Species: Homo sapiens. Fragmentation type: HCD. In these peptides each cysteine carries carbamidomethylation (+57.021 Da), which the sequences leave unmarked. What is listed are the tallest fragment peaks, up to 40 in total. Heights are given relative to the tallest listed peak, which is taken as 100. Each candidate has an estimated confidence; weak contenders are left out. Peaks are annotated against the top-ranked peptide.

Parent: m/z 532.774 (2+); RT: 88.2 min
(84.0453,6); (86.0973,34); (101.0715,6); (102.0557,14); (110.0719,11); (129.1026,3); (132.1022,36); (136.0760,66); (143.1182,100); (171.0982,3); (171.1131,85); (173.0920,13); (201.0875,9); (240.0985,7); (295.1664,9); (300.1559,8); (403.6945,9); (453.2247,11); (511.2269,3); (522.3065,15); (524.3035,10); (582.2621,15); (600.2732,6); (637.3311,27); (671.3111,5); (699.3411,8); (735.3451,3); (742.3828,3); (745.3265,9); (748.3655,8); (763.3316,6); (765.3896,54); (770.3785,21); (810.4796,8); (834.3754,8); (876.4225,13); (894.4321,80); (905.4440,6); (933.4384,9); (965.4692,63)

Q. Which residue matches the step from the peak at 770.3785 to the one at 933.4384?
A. For a gap of 163.0599, the match is tyrosine (Y), with residue mass 163.0633.

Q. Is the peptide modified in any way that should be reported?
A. No modification to report.

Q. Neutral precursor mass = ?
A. Taking the proton mass 1.00728 off the m/z and then multiplying by 2 gives 1063.533 Da.

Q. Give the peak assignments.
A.
y1 132.1022
y2 295.1664
y4 522.3065
y5 637.3311
y6 765.3896
y7 894.4321
y8 965.4692
b2 171.1131
b3 300.1559
b6 699.3411
b7 770.3785
b8 933.4384
y6-NH3 748.3655
y7-H2O 876.4225
a2 143.1182
a7 742.3828
a8 905.4440
int AE-CO 173.0920
int AE 201.0875
E-H2O immonium 84.0453
L/I immonium 86.0973
Q immonium 101.0715
E immonium 102.0557
Y immonium 136.0760

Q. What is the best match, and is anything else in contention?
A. VAEQDRAYL (very high, 99%)

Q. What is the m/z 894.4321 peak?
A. The peak at m/z 894.4321 is y7: the last 7 residues (EQDRAYL), charge 1+.